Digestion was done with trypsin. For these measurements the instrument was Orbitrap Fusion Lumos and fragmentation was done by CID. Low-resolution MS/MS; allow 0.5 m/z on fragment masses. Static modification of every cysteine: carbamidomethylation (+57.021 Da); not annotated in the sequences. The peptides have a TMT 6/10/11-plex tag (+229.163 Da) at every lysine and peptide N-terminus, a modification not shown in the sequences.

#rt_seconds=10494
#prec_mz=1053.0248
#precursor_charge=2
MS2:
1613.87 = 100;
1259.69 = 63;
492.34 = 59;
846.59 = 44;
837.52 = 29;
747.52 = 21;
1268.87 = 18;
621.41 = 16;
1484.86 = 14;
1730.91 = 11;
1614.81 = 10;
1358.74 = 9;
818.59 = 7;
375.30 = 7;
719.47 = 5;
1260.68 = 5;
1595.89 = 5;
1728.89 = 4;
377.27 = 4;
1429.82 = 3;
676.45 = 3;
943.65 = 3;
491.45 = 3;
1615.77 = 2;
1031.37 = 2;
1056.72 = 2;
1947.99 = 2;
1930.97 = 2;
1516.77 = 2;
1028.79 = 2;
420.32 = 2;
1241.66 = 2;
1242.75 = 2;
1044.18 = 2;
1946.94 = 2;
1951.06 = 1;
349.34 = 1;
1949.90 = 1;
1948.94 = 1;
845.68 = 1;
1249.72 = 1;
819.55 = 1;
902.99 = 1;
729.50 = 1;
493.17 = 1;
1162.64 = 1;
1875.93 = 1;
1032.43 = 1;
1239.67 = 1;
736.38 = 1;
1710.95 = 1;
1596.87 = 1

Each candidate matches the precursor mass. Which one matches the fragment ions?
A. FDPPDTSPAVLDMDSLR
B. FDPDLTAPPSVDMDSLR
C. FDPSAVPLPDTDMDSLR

The answer is C. Match counts for b and y ions: 12 for A, 12 for B and 23 for C.

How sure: 99%
Annotated peaks: 349.34 -> a1, 375.30 -> y3, 377.27 -> b1, 492.34 -> b2, 493.17 -> b2 M+1, 621.41 -> y5, 676.45 -> b4, 729.50 -> b5-18, 736.38 -> y6, 747.52 -> b5, 818.59 -> a6, 837.52 -> y7, 846.59 -> b6, 943.65 -> b7, 1056.72 -> b8, 1241.66 -> y11-18, 1259.69 -> y11, 1260.68 -> y11 M+1, 1268.87 -> b10, 1358.74 -> y12, 1429.82 -> y13, 1484.86 -> b12, 1595.89 -> y15-18, 1613.87 -> y15, 1614.81 -> y15 M+1, 1728.89 -> y16, 1730.91 -> b14, 1930.97 -> b16